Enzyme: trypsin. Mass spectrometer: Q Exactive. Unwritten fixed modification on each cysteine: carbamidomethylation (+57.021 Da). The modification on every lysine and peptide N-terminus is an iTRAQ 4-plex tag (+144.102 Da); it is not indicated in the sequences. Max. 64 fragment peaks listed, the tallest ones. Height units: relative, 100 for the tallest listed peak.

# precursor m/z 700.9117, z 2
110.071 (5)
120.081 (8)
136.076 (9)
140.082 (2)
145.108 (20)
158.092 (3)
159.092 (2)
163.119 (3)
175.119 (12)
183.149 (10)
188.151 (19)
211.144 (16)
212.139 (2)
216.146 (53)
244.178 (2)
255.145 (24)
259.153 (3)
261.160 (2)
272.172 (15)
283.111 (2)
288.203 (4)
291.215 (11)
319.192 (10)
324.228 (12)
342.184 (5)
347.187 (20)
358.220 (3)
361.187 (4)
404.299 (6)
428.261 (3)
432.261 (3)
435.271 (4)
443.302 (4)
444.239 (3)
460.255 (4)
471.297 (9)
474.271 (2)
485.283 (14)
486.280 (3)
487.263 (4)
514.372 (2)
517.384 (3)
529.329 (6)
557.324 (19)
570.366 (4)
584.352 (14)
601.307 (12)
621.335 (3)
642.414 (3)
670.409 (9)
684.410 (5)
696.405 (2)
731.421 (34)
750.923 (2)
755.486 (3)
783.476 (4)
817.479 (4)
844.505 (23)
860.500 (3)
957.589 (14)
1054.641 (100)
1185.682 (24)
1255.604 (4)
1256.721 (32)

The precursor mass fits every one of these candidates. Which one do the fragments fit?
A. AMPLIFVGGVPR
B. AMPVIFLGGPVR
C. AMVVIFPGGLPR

Answer: A

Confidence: secure, 99%
Annotation: 175.119 y1, 272.172 y2, 428.261 y4, 485.283 y5, 584.352 y6, 731.421 y7, 844.505 y8, 957.589 y9, 1054.641 y10, 1185.682 y11, 216.146 b1, 347.187 b2, 444.239 b3, 557.324 b4, 670.409 b5, 817.479 b6, 158.092 y1-NH3, 255.145 y2-NH3, 188.151 a1, 319.192 a2, 529.329 a4, 642.414 a5, 183.149 internal PL-CO, 211.144 internal PL, 261.160 internal IF, 324.228 internal PLI, 342.184 internal MPL, 361.187 internal FVGG, 471.297 internal PLIF, 570.366 internal PLIFV, 120.081 imm. F, 145.108 tag ion